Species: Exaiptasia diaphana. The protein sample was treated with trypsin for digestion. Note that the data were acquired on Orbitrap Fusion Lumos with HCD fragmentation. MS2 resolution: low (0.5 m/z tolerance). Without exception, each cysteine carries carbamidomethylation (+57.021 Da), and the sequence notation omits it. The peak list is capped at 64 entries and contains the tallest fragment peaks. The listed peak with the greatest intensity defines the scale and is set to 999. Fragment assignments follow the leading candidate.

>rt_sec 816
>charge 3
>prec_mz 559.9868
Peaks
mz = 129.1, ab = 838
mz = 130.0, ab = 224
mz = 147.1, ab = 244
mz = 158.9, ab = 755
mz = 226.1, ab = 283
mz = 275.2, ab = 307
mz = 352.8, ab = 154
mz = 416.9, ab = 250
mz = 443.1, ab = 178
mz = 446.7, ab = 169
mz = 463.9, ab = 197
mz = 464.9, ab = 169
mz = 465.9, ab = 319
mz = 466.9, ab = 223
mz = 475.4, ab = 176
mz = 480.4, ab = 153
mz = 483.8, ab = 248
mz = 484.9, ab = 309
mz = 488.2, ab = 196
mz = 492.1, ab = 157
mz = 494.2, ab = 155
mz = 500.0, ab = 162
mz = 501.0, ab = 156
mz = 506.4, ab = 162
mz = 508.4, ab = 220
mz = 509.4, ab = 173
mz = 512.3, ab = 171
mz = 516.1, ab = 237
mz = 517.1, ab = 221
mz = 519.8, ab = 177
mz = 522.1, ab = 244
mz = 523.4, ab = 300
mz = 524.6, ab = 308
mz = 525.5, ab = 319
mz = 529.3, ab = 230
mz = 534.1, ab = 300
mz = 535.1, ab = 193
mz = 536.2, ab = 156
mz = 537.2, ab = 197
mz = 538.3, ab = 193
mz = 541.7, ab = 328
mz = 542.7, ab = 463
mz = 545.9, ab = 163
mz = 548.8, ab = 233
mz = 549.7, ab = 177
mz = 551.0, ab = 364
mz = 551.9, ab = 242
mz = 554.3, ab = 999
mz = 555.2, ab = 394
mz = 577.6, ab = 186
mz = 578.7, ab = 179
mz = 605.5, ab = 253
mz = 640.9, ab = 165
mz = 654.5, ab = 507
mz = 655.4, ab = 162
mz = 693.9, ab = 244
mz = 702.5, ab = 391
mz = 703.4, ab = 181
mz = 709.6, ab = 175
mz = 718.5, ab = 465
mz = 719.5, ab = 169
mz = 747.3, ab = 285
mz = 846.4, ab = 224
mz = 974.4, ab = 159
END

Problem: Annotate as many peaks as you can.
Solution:
m/z 129.1: y(1)-H2O
m/z 147.1: y(1)
m/z 226.1: b(2)-NH3
m/z 275.2: y(2)
m/z 352.8: b(6)^2+ or y(10)-H2O^3+
m/z 416.9: b(7)^2+
m/z 488.2: y(9)^2+
m/z 522.1: y(14)^3+
m/z 523.4: b(9)^2+
m/z 534.1: y(5)
m/z 537.2: y(10)^2+
m/z 554.3: p-H2O^3+
m/z 654.5: y(12)^2+
m/z 702.5: b(13)^2+
m/z 718.5: y(13)^2+
m/z 747.3: y(7)
m/z 846.4: y(8)
m/z 974.4: y(9)

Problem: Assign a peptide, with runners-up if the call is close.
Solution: {"NKKPHVQVNVGSDKK": "99%"}

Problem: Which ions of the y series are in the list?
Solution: y1, y2, y5, y7, y8, y9, y10, y12, y13 and y14.

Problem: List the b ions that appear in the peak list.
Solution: b7, b9 and b13.